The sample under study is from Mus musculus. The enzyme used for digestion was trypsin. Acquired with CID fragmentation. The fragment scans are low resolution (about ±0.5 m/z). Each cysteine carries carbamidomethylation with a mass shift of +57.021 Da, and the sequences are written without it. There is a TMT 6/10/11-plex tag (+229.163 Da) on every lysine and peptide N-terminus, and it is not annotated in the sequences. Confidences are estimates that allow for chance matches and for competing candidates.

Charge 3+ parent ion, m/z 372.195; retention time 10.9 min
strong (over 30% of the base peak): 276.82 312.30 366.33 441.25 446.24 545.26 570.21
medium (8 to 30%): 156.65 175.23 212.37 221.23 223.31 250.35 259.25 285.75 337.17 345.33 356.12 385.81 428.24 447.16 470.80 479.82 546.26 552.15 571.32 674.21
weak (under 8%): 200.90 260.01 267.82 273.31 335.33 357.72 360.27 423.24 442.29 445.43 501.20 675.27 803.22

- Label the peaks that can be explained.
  {"y1": 175.23, "y2": 312.30, "y2++": 156.65, "y3": 441.25, "y3++": 221.23, "y4": 570.21, "y4++": 285.75, "y5++": 335.33, "y6++": 385.81, "b1": 345.33, "b2": 446.24, "b3": 545.26, "b4": 674.21, "b5": 803.22, "b6++": 470.80, "y3-H2O": 423.24, "y4-H2O++": 276.82, "b2-H2O": 428.24, "p-H2O+++": 366.33, "y3 isotope": 442.29, "b2 isotope": 447.16, "b3 isotope": 546.26, "y4 isotope": 571.32, "b4 isotope": 675.27}

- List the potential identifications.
  DTVEEHR [0.99]